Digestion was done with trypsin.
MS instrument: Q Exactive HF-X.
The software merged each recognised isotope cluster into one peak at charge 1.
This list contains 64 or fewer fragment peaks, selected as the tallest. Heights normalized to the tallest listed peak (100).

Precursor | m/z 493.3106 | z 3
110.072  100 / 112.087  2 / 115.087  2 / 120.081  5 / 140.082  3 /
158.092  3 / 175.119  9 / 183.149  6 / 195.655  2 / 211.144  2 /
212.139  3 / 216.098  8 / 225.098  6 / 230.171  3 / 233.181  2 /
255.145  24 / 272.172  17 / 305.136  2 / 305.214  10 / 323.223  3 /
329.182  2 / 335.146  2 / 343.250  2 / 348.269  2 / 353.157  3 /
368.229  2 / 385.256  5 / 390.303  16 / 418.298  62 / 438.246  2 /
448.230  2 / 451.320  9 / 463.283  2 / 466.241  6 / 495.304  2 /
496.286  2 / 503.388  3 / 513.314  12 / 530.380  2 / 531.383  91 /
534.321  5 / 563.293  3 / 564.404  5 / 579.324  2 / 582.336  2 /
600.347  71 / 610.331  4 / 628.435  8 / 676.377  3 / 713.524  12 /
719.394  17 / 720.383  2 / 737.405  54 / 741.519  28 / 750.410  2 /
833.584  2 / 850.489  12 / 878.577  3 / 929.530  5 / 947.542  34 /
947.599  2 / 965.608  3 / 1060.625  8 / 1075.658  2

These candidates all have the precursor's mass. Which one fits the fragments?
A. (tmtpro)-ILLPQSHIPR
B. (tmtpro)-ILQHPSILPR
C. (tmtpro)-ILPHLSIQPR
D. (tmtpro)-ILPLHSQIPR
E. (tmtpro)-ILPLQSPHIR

D

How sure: 99%
Matched peaks: {"110.072": "imm(H)", "531.383": "b2", "600.347": "y5", "418.298": "b1", "737.405": "y6", "947.542": "y8", "741.519": "b4", "255.145": "y2-NH3", "272.172": "y2", "719.394": "y6-H2O", "390.303": "a1", "513.314": "y4", "713.524": "a4", "850.489": "y7", "305.214": "tag ion", "175.119": "y1", "216.098": "SQ internal", "628.435": "b3", "1060.625": "y9", "466.241": "LHSQ internal", "183.149": "LP-CO internal", "225.098": "HS internal", "929.530": "y8-H2O", "385.256": "y3", "353.157": "HSQ internal", "676.377": "PLHSQI internal", "158.092": "y1-NH3", "503.388": "a2", "965.608": "b6", "878.577": "b5", "563.293": "PLHSQ internal", "1075.658": "b7-H2O", "495.304": "y4-H2O", "496.286": "y4-NH3", "112.087": "imm(R-NH3)", "582.336": "y5-H2O", "368.229": "y3-NH3", "211.144": "LP internal", "720.383": "y6-NH3", "947.599": "b6-H2O", "335.146": "HSQ-H2O internal", "329.182": "SQI internal"}